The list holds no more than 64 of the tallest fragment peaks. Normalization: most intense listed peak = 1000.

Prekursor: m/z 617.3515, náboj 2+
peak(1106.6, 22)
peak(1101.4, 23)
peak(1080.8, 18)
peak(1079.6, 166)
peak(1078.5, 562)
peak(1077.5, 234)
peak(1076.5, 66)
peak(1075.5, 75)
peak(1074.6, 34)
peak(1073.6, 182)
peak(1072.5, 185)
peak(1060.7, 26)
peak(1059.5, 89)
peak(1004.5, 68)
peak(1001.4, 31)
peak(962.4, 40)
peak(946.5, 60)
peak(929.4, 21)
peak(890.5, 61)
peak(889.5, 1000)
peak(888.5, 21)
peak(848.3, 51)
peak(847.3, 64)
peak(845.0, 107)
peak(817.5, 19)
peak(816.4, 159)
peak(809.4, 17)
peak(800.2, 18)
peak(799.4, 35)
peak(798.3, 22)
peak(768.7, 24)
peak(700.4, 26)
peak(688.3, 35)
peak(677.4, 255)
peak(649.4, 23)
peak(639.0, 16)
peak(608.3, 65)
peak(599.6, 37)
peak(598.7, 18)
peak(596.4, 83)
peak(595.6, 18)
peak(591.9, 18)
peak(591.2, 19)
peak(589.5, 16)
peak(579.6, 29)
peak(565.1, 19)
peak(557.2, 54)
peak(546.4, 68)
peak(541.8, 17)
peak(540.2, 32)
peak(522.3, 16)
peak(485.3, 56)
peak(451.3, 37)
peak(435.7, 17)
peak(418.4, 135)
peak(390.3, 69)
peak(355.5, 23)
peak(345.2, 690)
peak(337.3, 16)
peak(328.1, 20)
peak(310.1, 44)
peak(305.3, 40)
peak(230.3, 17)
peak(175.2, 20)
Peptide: (tmtpro)-IQMPDGIR
Certainty: 99%
Not ruled out: none
Calculated monoisotopic mass: 1232.6872 Da
From protein: Cytoplasmic dynein 1 heavy chain 1 (Dync1h1, Q9JHU4)
Position in protein: 4292-4299
Measured neutral mass: 1232.688 Da
Order not shown by the fragments: P4-D5
Interpreted peaks: 175.2 y1, 345.2 y3, 390.3 a1, 418.4 b1, 540.2 y5-NH3, 546.4 b2, 557.2 y5, 608.3 prec-H2O(2+), 649.4 a3, 677.4 b3, 688.3 y6, 799.4 y7-NH3, 816.4 y7, 817.5 y7 13C, 889.5 b5, 890.5 b5 13C, 929.4 b6-NH3, 946.5 b6, 1059.5 b7, 1060.7 b7 13C

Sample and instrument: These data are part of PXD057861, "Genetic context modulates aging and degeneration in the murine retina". The sample material stems from Mus musculus. Half retinas extracted in methanol:acetonitrile:water, protein pellets resolubilized, reduced, alkylated, trypsin digested, C18 cleaned, TMTpro 16-plex labelled with pooled carrier; nanoLC 180 min on Orbitrap Eclipse with FAIMS, SPS MS3 real-time search, positive mode. The sample: material: retina; mixed conditions: nine mouse strains at 4, 12 and 18 months, both sexes, plus pooled carrier channel. The protein sample was treated with trypsin for digestion. Fragmentation: CID; instrument: Orbitrap Eclipse. Fragment m/z values are accurate only to about 0.5.